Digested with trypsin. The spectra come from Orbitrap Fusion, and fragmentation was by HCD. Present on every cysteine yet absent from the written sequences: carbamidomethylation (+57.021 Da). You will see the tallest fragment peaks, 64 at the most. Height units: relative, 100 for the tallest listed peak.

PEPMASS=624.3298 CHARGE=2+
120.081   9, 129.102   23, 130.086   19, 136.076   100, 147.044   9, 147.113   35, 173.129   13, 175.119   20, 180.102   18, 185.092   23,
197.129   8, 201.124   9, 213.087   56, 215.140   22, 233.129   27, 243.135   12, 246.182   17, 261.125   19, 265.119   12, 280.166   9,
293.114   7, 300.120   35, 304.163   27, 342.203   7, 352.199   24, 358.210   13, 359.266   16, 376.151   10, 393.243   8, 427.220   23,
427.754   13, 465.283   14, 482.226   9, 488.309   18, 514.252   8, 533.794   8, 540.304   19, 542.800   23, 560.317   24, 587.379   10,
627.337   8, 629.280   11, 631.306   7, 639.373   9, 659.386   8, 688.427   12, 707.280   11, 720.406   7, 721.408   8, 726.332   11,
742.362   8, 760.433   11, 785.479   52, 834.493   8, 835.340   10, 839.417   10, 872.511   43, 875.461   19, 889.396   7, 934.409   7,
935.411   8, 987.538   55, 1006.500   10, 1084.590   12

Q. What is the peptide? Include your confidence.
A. {"YPDSPTVELVK": 0.99}

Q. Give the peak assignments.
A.
- 136.076: imm. Y
- 213.087: int(PD)
- 987.538: y9+
- 785.479: y7+
- 872.511: y8+
- 147.113: y1+
- 300.120: int(PDS)
- 233.129: a2+
- 129.102: y1-H2O+
- 185.092: int(SP)
- 542.800: y10++
- 427.220: int(PTVE)
- 261.125: b2+
- 130.086: y1-NH3+
- 540.304: int(PTVEL)
- 488.309: y4+
- 246.182: y2+
- 359.266: y3+
- 173.129: int(TV-CO)
- 427.754: y8-H2O++
- 1084.590: y10+
- 688.427: y6+
- 587.379: y5+
- 376.151: b3+
- 201.124: int(TV)
- 639.373: int(PTVELV)
- 393.243: y7++
- 533.794: y10-H2O++
- 889.396: b8+
- 342.203: int(VEL)
Probably mixed in: ELMDTVGLSQR (2+), giving y1+ 175.119, b2+ 243.135, y5+ 560.317, y6+ 659.386, y7+ 760.433, y8+ 875.461, y9+ 1006.500